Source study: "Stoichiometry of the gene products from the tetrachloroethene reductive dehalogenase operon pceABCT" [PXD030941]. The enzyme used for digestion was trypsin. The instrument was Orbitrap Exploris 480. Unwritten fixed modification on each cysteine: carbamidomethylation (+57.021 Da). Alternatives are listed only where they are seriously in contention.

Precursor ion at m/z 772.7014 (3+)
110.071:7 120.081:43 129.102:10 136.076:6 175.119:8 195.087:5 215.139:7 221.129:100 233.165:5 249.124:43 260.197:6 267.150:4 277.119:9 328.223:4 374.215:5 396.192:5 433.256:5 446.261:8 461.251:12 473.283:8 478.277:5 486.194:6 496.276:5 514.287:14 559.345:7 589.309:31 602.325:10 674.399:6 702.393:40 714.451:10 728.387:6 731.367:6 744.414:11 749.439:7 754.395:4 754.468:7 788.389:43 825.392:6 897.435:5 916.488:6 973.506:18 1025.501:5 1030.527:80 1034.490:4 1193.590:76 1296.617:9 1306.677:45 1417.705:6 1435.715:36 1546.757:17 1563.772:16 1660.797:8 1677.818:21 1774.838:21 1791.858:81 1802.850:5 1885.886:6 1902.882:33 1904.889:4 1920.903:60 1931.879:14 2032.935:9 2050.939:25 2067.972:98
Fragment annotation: 175.12: y1 +R, 374.22: y3 +QA, 473.28: y4 +V, 602.33: y5 +E, 731.37: y6 +E, 788.39: y7 +G, 916.49: y8 +K, 973.51: y9 +G, 1030.53: y10 +G, 1193.59: y11 +Y, 1306.68: y12 +L, 1435.72: y13 +E, 1563.77: y14 +Q, 1677.82: y15 +N, 1791.86: y16 +N, 1920.90: y17 +E, 2067.97: y18 +F, 1034.49: y18²⁺, 249.12: b2 +TF, 396.19: b3 +F, 1417.71: y13-H2O, 1546.76: y14-NH3, 1660.80: y15-NH3, 1774.84: y16-NH3, 1902.88: y17-H2O, 2050.94: y18-NH3, 221.13: a2, 277.12: int FE, 486.19: int ENNQ, 120.08: immonium F, 136.08: immonium Y
Call: TFFENNQELYGGKGEEVQAR - secure
Molecular formula: C101H150N28O35 | Mass error: +0.2 ppm | Matched intensity: 77% | Bond coverage: 17 of 19 | Neutral mass: 2315.082 Da